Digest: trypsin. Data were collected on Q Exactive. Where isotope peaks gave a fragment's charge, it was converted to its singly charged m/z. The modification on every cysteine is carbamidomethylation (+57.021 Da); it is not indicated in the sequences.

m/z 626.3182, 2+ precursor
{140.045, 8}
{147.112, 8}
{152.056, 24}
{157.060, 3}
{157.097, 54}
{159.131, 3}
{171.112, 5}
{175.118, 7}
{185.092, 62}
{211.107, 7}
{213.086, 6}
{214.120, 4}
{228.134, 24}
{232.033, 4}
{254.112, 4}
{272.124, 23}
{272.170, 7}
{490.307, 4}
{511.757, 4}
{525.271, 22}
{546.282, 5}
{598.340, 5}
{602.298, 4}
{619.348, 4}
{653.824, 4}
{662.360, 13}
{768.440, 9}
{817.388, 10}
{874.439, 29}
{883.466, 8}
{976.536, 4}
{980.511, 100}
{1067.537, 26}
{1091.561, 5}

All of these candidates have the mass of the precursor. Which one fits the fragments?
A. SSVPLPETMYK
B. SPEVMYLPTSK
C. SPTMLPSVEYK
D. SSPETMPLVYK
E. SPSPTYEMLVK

The answer is E.

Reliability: near certain
Annotated peaks:
y1 147.112
y4 490.307
y5 619.348
y7 883.466
y8 980.511
y9 1067.537
b2 185.092
b3 272.124
y9-H2O++ 525.271
b3-H2O 254.112
a2 157.097